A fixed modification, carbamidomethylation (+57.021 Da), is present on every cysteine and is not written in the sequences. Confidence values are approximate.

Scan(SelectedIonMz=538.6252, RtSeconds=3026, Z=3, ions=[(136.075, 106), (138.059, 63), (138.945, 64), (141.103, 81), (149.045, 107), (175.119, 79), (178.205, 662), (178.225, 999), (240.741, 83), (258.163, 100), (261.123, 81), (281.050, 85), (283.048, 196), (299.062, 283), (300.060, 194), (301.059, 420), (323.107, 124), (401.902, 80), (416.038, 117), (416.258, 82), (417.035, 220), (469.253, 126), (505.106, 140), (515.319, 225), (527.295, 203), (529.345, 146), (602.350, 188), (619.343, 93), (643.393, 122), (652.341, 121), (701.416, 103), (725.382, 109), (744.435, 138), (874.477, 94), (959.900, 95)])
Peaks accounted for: y1 +R (175.119) | y3 +QL (416.258) | y4 +L (529.345) | y5 +N (643.393) | y6 +T (744.435)
Candidates, best first:
#1 QK(+114.04)QLEETNLQLR, strong
PTMs: a diglycine remnant of ubiquitin on K2
Calculated mass: 1612.8533 Da
Precursor error: +0.3 ppm
Backbone bonds with an ion: 5 of 11
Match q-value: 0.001
Source protein: Progesterone-induced-blocking factor 1 (PIBF1, Q8WXW3)
Precursor neutral mass: 1612.854 Da

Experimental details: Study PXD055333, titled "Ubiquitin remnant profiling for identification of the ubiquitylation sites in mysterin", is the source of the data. The sample derives from Homo sapiens. Conditions of this sample: strain: HEK293T; material: cells; genotype: mysterin ATPase mutant (K2426A/K2775A) overexpression; extract: K-ε-GG ubiquitin remnant peptide enrichment. The protease here was trypsin. Instrument: Orbitrap Fusion Lumos (fragmentation by HCD).